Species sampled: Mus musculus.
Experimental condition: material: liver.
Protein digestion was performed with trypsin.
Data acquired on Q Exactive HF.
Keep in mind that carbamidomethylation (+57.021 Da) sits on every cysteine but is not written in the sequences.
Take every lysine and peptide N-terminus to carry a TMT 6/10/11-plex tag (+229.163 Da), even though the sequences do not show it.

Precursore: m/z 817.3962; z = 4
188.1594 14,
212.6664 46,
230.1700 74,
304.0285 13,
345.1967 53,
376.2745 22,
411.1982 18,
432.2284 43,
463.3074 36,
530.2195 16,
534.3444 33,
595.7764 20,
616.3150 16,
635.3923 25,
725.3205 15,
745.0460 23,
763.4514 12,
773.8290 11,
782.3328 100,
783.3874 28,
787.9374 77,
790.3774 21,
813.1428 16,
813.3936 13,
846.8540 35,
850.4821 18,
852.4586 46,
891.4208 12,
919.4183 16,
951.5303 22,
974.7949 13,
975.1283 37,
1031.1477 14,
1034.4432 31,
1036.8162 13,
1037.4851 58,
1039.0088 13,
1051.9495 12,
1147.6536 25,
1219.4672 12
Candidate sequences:
1) DSPSSSEDREEDEPSSRPVTSQTASK, probability 99%
Mods: only the fixed ones
Chemical formula: C126[13C]8H218N36[15N]2O56
Mass error: -0.9 ppm
Explained intensity: 81%
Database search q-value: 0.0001
Protein match: Torsin-1A-interacting protein 1 (Tor1aip1, Q921T2)
Position in protein: 150-175
Measured neutral mass: 3265.556 Da
Residues the ladder does not order: P3-S4, E10-D12, P14-R17, P18-V19
Peaks accounted for: cleaved tag 230.1700 | b1 345.1967 | y1 376.2745 | b2 432.2284 | y2 463.3074 | EDRE internal 530.2195 | y3 534.3444 | b9^2+ 595.7764 | b4 616.3150 | y4 635.3923 | y18^3+ 745.0460 | y5 763.4514 | b12^2+ 782.3328 | y19^3+ 783.3874 | y13^2+ 787.9374 | b6 790.3774 | precursor-NH3^4+ 813.1428 | precursor-NH3^4+ 13C 813.3936 | b13^2+ 846.8540 | y6 850.4821 | y14^2+ 852.4586 | a7 891.4208 | b7 919.4183 | y7 951.5303 | y25^3+ 974.7949 | y25^3+ 13C 975.1283 | b8 1034.4432 | y17^2+ 1039.0088 | b17-NH3^2+ 1051.9495 | y9 1147.6536